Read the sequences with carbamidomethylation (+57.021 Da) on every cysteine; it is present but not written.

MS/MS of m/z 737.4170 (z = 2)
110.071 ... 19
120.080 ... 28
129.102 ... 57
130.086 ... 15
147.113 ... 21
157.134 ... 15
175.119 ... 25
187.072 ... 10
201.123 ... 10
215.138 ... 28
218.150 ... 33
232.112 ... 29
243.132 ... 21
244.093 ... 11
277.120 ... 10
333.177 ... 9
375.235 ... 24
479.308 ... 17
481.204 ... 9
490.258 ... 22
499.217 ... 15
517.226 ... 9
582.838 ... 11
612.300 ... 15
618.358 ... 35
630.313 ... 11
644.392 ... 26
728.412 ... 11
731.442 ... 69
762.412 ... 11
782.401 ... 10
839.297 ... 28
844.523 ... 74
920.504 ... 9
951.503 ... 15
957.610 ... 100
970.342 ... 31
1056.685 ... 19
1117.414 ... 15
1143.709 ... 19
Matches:
1. ADGSSVLIIKDVTR (99%)
Mods: none
Calculated mass: 1472.8199 Da
Bonds covered: 11 of 13
Source protein: Titin (Ttn, A2ASS6)
Species: Mus musculus
Order not shown by the fragments: A1-D2, V12-T13
Fragment annotation: 957.610 (y_8), 844.523 (y_7), 731.442 (y_6), 618.358 (y_5), 644.392 (y_12 2+), 175.119 (y_1), 375.235 (y_3), 490.258 (y_4), 1056.685 (y_9), 1143.709 (y_10), 479.308 (y_8 2+), 499.217 (b_6-H2O), 612.300 (b_7-H2O), 244.093 (b_3), 630.313 (b_7), 728.412 (precursor-H2O 2+), 187.072 (b_2), 201.123 (internal-VT), 517.226 (b_6)

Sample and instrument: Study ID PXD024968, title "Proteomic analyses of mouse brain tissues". The specimen is from Mus musculus. Digestion of the proteins employed trypsin. Precursors were fragmented using HCD; instrument: Q Exactive HF.